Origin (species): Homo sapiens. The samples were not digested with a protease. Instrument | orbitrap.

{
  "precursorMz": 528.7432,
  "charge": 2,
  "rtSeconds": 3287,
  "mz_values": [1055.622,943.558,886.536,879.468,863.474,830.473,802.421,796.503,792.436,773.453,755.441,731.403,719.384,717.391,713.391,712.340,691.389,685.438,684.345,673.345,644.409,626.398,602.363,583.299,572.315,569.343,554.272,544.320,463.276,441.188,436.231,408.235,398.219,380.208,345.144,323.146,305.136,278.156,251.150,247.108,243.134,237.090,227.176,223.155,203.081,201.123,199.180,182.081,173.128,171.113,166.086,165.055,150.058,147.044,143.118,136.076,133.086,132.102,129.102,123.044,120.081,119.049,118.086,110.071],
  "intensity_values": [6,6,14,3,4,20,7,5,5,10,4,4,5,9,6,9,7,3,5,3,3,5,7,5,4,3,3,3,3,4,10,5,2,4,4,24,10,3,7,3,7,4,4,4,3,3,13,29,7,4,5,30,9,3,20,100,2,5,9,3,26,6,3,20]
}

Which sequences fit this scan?
GQHLFEYY, 0.99

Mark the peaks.
immonium H at 110.07, immonium F at 120.08, immonium Y at 136.08, y1 at 182.08, internal HL-CO at 223.16, internal HL at 251.15, b3-H2O at 305.14, b3 at 323.15, y2 at 345.14, internal HLF at 398.22, a4 at 408.24, b4 at 436.23, b5 at 583.30, a6 at 684.35, b6 at 712.34

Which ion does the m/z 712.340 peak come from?
m/z: 712.340 | Ion: b6 | Description: the first 6 residues (GQHLFE), charge 1+

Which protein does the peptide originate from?
Galectin-9 (LGALS9, O00182), residues 323 to 330.

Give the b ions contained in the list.
b3, b4, b5 and b6.